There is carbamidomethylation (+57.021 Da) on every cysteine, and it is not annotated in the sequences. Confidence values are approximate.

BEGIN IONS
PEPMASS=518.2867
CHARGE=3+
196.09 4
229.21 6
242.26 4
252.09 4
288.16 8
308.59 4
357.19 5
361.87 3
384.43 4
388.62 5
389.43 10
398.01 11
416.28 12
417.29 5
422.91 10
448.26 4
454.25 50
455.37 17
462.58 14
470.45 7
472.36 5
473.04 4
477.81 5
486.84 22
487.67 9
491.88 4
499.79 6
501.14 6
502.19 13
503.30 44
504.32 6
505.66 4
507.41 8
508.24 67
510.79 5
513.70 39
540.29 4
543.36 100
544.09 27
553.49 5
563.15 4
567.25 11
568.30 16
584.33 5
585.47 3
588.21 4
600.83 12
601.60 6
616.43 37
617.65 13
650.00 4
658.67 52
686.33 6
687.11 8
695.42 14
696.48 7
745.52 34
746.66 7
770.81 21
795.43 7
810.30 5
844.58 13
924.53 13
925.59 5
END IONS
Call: no confident match
Measured neutral mass: 1551.838 Da

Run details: Sample source (organism): Mus musculus. Sample conditions: strain: 4T1; material: extracellular vesicles; treatment: vehicle (cremophor); time: 72 h; medium: EV-depleted medium with 5% FBS. The mass spectrometer was LTQ Orbitrap Elite. Low-resolution MS/MS; allow 0.5 m/z on fragment masses.